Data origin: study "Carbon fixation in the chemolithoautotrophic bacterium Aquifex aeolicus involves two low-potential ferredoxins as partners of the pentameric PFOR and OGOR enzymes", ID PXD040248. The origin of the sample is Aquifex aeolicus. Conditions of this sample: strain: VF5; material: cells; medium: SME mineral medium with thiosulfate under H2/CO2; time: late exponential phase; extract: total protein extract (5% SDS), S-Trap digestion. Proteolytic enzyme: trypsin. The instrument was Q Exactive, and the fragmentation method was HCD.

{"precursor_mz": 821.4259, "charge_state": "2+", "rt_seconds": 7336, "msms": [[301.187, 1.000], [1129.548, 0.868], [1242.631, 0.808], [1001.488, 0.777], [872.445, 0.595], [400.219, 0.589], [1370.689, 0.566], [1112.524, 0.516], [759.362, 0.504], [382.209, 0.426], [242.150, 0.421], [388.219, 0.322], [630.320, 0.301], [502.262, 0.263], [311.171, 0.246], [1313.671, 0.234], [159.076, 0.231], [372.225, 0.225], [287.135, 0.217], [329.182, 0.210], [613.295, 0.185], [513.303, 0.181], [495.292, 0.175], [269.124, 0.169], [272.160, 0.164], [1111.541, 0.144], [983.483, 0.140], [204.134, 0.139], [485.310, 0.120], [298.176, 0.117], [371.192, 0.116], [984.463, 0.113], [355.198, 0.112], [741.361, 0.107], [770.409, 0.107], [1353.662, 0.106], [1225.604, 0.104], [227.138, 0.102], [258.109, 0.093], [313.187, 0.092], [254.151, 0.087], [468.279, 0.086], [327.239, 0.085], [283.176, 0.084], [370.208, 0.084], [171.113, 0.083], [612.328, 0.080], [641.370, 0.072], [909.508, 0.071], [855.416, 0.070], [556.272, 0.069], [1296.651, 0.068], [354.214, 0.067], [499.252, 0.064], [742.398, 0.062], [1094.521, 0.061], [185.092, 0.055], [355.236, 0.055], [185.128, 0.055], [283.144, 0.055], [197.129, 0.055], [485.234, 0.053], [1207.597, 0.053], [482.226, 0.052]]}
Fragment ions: 204.13 is y2, 301.19 is y3, 388.22 is y4, 502.26 is y5, 630.32 is y6, 759.36 is y7, 872.45 is y8, 1001.49 is y9, 1129.55 is y10, 1242.63 is y11, 1313.67 is y12, 1370.69 is y13, 742.40 is y14^2+, 159.08 is b2, 272.16 is b3, 329.18 is b4, 400.22 is b5, 513.30 is b6, 770.41 is b8, 283.18 is y3-H2O, 370.21 is y4-H2O, 371.19 is y4-NH3, 485.23 is y5-NH3, 613.30 is y6-NH3, 855.42 is y8-NH3, 983.48 is y9-H2O, 984.46 is y9-NH3, 1111.54 is y10-H2O, 1112.52 is y10-NH3, 556.27 is y10-H2O^2+, 1225.60 is y11-NH3, 1296.65 is y12-NH3, 1353.66 is y13-NH3, 254.15 is b3-H2O, 311.17 is b4-H2O, 382.21 is b5-H2O, 495.29 is b6-H2O, 372.23 is a5, 485.31 is a6, 171.11 is int LG, 185.09 is int SP, 185.13 is int AL, 242.15 is int LQ, 258.11 is int QE, 313.19 is int ALQ, 355.24 is int LGAL
Candidates, best first: {"SALGALQELEQNSPGK": "99%"}
Formula: C69H116N20O26
Precursor error: +0.2 ppm
Cleavages seen: 13 of 15
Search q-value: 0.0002
Protein match: Elongation factor Tu (tufA, O66429)
Location: 178-193
Protein's organism: Aquifex aeolicus
Observed mass: 1640.837 Da
Cleavage: one end was not made by the enzyme